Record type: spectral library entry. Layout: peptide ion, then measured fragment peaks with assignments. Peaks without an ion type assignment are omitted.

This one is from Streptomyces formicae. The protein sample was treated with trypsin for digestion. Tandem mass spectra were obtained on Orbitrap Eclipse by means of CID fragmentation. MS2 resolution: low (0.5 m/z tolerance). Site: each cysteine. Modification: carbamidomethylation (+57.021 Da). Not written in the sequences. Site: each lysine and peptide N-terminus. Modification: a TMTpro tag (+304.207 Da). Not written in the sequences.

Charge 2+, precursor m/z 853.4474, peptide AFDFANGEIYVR
348.26 5 a1
376.21 19 b1
437.27 5 y3
523.36 6 b2
550.28 17 y4
638.35 69 b3
639.29 5 b3 13C
785.43 9 b4
832.34 4 y7-18
833.39 5 y7-17
844.41 15 precursor-18(2+)
921.40 9 y8
970.44 8 b6
1068.50 100 y9
1069.56 13 y9 13C
1156.50 38 b8
1166.50 4 y10-17
1183.53 22 y10
1269.67 11 b9
1330.66 31 y11
1432.63 12 b10
1531.72 14 b11
Estimated confidence: near certain

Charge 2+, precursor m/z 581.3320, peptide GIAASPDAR
246.12 48 y2
362.23 4 b1
475.38 4 b2
546.28 45 b3
572.31 87 precursor-18(2+)
617.42 10 b4
687.39 8 y7
704.45 17 b5
916.52 100 b7
917.43 6 b7 13C
987.59 10 b8
Estimated confidence: near certain

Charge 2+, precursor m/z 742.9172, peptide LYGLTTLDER
304.13 43 y2
418.32 15 b1
581.37 6 b2
733.93 12 precursor-18(2+)
904.42 8 y8
1067.56 22 y9
1068.54 5 y9 13C
1181.69 100 b8
1182.64 10 b8 13C
1310.66 7 b9
Estimated confidence: near certain